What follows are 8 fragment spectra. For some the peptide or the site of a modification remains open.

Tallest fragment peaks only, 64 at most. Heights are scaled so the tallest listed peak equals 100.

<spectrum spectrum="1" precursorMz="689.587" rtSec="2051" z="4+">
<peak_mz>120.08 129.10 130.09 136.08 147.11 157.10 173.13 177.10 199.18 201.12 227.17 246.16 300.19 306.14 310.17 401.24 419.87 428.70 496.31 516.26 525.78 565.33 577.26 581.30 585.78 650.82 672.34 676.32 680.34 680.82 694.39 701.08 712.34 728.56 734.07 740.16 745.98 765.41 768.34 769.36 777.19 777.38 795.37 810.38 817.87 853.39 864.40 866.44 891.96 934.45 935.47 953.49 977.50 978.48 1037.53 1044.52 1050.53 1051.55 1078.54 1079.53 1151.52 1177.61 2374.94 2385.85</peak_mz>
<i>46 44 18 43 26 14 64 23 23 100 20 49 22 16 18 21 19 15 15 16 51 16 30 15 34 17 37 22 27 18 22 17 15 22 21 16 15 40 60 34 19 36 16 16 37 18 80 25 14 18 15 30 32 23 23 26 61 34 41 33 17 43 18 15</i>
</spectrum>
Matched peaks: y10 1050.53, b13(2+) 768.34, y10(2+) 525.78, y1-H2O 129.10, imm(Y) 136.08, y7 765.41, b14(2+) 817.87, b10(2+) 585.78, y9 953.49, b10-NH3(2+) 577.26, y1 147.11, b6 694.39, y2 310.17, y1-NH3 130.09, b15(2+) 853.39, b5 581.30, y9-H2O 935.47
Hits:
1. KHTDVIC[Carbamidomethyl]TSQYSDVAPSTGGEIVYK	very likely, 90%
Neutral mass: 2754.319 Da | Order not shown by the fragments: K1-V5, C7-Q10, Y11-D13, S17-T18, G19-V23

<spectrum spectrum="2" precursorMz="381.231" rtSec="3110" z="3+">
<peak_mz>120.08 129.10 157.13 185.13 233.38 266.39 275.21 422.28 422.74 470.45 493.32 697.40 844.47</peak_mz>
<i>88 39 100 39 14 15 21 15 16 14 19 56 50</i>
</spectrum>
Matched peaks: a2 157.13, imm(F) 120.08, y6 697.40, y7 844.47, b2 185.13, y1-H2O 129.10, y2 275.21, y4 493.32, y7(2+) 422.74, y3 422.28
Hits:
1. IAIFGFAFKK	near certain, 99%
Neutral mass: 1140.671 Da | Order not shown by the fragments: I1-A2, G5-F6

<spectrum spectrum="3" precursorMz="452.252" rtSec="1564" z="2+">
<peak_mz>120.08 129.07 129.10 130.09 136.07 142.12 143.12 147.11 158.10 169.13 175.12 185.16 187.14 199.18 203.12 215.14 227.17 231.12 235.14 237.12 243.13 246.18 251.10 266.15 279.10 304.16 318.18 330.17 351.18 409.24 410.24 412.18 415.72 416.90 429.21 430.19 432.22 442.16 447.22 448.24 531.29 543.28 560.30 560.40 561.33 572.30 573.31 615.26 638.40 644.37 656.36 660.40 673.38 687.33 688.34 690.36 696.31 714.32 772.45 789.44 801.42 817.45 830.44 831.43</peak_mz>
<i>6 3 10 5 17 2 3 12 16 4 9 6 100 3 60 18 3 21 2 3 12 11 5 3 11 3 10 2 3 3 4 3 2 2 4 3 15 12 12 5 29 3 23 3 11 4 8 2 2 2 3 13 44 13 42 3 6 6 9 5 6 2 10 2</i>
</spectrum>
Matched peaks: a2 203.12, y6 673.38, y5 560.30, b2 231.12, y4 447.22, y1 147.11, y1-H2O 129.10, y3 318.18, y7 772.45, y1-NH3 130.09, y4-H2O 429.21, y4-NH3 430.19, y5-NH3 543.28, y6-NH3 656.36
Hits:
1. MVILENGK	near certain, 99%
Neutral mass: 902.489 Da | Order not shown by the fragments: N6-G7

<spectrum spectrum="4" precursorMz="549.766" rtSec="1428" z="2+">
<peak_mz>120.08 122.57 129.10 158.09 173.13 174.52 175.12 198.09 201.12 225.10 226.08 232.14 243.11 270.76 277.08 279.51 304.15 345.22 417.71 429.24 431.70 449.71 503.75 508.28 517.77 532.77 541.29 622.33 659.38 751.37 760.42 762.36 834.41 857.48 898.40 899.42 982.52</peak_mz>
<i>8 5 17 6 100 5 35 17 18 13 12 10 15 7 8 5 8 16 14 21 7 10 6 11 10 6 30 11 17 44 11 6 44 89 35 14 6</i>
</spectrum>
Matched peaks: a2 173.13, y7-CH4SO 834.41, y6 751.37, y1 175.12, y7 898.40, b2 201.12, y3 345.22, y7-CH4SO(2+) 417.71, y4 508.28, y5 622.33, precursor-CH4SO(2+) 517.77, y7(2+) 449.71, internal M[Oxidation]E 277.08, y1-NH3 158.09
Hits:
1. SIM[Oxidation]ENYGIR	near certain, 99%
Neutral mass: 1097.517 Da | Order not shown by the fragments: S1-I2, G7-I8

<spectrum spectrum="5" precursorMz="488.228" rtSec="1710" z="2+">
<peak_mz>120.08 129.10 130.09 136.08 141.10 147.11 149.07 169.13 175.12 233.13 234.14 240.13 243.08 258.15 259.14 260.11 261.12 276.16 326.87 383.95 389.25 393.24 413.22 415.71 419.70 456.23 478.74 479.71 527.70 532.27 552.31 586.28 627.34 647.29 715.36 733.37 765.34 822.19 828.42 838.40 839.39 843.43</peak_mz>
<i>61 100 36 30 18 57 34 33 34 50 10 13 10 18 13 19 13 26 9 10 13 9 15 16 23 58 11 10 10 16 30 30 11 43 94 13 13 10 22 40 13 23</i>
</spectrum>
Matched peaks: y1-H2O 129.10, imm(F) 120.08, precursor-CH4SO(2+) 456.23, y1 147.11, a2 233.13, y1-NH3 130.09, y4 586.28, imm(Y) 136.08, y2 276.16, y6 828.42, y2-H2O 258.15, b2 261.12, b6-CH4SO 765.34, precursor-NH3(2+) 479.71
Hits:
1. M[Oxidation]LEYFEK	near certain, 99%
Neutral mass: 974.441 Da | Order not shown by the fragments: Y4-F5

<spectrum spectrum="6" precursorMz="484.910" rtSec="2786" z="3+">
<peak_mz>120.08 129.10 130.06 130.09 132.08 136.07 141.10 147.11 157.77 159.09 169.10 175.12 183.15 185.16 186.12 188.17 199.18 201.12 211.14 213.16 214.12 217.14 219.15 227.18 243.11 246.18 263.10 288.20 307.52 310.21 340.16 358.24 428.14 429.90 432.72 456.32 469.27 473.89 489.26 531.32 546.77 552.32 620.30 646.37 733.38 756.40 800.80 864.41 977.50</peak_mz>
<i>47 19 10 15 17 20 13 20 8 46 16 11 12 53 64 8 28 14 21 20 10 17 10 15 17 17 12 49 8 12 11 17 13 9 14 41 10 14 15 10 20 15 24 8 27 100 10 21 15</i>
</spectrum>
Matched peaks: a2 186.12, y2 288.20, imm(F) 120.08, y6 733.38, y10(2+) 620.30, y7 864.41, y9(2+) 546.77, y8(2+) 489.26, y8 977.50, y7(2+) 432.72, y1 175.12, b2 214.12, y4 531.32
Hits:
1. NVFDLMSDKDLR	near certain, 99%
Neutral mass: 1451.708 Da | Order not shown by the fragments: N1-V2, S7-D8, K9-D10

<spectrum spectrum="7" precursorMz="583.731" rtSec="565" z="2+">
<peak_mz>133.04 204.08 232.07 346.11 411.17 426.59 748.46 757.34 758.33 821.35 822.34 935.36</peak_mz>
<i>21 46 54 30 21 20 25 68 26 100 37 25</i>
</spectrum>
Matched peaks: y6 821.35, y6-CH4SO 757.34, b2 232.07, a2 204.08, b3 346.11, y7 935.36, a1 133.04, y6(2+) 411.17
Hits:
1. C[Carbamidomethyl]ANPQC[Carbamidomethyl]M[Oxidation]NR	likely, 80%
Neutral mass: 1165.447 Da

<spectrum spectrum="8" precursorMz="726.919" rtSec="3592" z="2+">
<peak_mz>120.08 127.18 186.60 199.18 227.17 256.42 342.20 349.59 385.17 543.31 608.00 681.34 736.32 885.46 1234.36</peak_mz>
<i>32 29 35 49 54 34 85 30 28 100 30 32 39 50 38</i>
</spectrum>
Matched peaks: y5 543.31, b3 342.20, b2 227.17, y8 885.46, a2 199.18
Hits:
1. LLDLLNEVPGLEK	very likely, 90%
Neutral mass: 1451.823 Da | Order not shown by the fragments: N6-V8, P9-K13

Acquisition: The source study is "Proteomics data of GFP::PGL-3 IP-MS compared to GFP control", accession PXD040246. The sample material stems from Caenorhabditis elegans. The sample: material: embryos; treatment: heat stress (26 °C); extract: GFP-Trap immunoprecipitation. The proteins were cleaved with trypsin. Instrument = Orbitrap Exploris 480; fragmentation = HCD.